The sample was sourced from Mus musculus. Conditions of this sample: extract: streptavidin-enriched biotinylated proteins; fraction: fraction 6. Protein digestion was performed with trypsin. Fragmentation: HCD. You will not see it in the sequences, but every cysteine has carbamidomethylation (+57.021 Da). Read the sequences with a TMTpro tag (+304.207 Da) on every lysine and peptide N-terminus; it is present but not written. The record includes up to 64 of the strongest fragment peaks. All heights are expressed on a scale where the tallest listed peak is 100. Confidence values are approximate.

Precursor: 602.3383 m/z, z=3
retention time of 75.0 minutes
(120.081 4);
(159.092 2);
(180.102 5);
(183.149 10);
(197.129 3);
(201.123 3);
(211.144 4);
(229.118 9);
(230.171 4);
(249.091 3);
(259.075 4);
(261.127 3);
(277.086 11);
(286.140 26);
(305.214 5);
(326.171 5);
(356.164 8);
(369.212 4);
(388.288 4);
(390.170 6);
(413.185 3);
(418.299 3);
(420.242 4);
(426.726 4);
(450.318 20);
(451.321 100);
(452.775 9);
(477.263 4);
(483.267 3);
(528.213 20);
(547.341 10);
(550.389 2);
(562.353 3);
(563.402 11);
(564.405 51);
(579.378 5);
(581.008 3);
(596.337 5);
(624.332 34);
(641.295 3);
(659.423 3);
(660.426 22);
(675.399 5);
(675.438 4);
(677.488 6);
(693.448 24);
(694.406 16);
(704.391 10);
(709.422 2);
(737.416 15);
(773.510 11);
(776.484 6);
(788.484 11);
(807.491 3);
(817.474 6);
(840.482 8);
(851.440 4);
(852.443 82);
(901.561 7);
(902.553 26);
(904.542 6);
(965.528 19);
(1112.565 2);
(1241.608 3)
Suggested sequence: DGFIDLM(ox)ELK
Estimated probability: 99%
Close rivals: none
Mass error: -0.4 ppm | Intensity explained: 58% | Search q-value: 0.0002
Assignments:
y1	451.321
b5	852.443
y2	564.405
b3	624.332
y3	693.448
b6	965.528
b4	737.416
int(M(ox)E)	277.086
int(ID)	229.118
y4	840.482
y4-CH4SO	776.484
int(LM(ox)E)	390.170
cleaved tag	305.214
prec-H2O 3+	596.337
b1	420.242
int(M(ox)E-H2O)	259.075
y3-H2O	675.438
b2	477.263
immonium F	120.081
b8	1241.608
int(M(ox)E-CO)	249.091
int(ID-CO)	201.123
prec-CH4SO 3+	581.008
int(LM(ox))	261.127
b7	1112.565
a4	709.422